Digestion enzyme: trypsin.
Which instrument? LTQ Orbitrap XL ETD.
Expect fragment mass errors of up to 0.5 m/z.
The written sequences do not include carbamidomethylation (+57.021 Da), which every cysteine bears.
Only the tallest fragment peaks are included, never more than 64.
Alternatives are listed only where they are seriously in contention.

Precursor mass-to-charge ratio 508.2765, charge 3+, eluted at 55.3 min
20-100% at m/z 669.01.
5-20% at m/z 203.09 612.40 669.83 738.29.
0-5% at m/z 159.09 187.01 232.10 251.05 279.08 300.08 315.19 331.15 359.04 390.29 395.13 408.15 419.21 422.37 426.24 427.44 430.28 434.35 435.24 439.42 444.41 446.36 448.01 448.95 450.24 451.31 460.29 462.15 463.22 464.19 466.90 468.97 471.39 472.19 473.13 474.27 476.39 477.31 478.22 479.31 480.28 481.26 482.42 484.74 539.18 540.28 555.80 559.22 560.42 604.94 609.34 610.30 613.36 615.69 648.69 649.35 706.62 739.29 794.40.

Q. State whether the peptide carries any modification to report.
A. Nope.

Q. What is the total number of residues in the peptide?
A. 13 residues in total.

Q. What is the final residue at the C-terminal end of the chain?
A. Residue: lysine (K).

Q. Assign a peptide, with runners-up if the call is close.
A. SVLLKEFFEDPAK (0.99)

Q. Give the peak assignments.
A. a_2 (159.09) | b_2 (187.01) | y_3 (315.19) | y_9^2+ (555.80) | y_5 (559.22) | y_10^2+ (612.40) | y_11^2+ (669.01)

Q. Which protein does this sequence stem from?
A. Putative retrotransposon hot spot (RHS) protein (C4B63_24g365, A0A2V2VEA7), residues 265 to 277; it is shared, with other genes numbering 3.

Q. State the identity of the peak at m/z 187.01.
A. m/z 187.01 corresponds to b_2, i.e. the first 2 residues (SV), charge 1+.